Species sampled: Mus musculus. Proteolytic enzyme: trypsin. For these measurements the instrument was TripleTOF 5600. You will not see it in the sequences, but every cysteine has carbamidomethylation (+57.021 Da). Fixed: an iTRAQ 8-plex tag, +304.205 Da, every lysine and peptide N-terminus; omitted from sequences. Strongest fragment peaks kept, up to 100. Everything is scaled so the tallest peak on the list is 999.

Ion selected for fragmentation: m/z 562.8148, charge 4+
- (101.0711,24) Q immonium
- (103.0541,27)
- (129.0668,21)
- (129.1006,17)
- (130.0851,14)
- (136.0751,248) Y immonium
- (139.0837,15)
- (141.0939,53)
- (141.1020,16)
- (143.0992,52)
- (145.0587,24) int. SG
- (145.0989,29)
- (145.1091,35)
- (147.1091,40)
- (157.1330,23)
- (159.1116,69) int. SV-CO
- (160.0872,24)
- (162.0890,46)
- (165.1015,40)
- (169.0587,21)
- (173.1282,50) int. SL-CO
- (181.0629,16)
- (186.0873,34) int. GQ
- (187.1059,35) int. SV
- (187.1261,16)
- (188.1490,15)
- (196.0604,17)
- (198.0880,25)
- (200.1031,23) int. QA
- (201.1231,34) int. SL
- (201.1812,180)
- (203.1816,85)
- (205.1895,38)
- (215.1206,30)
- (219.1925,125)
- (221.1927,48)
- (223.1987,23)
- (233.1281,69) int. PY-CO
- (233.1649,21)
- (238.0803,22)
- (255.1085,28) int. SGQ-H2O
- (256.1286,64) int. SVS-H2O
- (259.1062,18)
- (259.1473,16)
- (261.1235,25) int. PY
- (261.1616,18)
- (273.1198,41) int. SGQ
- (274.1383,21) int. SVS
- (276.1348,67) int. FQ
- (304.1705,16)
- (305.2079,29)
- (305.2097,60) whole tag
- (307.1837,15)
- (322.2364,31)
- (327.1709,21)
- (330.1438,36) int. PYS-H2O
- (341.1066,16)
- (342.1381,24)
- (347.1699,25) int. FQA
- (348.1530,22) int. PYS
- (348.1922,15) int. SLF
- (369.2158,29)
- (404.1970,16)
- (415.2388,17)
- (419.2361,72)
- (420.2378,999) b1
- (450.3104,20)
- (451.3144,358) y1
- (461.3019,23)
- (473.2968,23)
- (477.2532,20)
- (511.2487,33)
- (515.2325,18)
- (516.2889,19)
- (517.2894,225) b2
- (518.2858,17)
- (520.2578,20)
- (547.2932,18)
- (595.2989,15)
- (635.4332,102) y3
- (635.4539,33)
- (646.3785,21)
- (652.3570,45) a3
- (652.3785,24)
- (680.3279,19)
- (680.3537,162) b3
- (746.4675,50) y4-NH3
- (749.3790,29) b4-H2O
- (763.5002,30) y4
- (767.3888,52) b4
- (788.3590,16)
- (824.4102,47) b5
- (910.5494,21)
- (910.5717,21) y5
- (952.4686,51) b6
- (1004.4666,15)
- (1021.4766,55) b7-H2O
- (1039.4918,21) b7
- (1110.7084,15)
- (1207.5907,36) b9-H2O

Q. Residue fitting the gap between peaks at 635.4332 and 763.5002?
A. Here the gap is 128.0670, a match for glutamine (Q) with its residue mass of 128.0586.

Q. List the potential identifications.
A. DPYSGQSVSLFQALK (confidence 0.99)

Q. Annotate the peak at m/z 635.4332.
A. The peak at m/z 635.4332 belongs to y3, i.e. the last 3 residues (ALK), charge 1+.

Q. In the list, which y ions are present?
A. y1, y3, y4 and y5.

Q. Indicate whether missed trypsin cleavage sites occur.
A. Missed cleavages: none.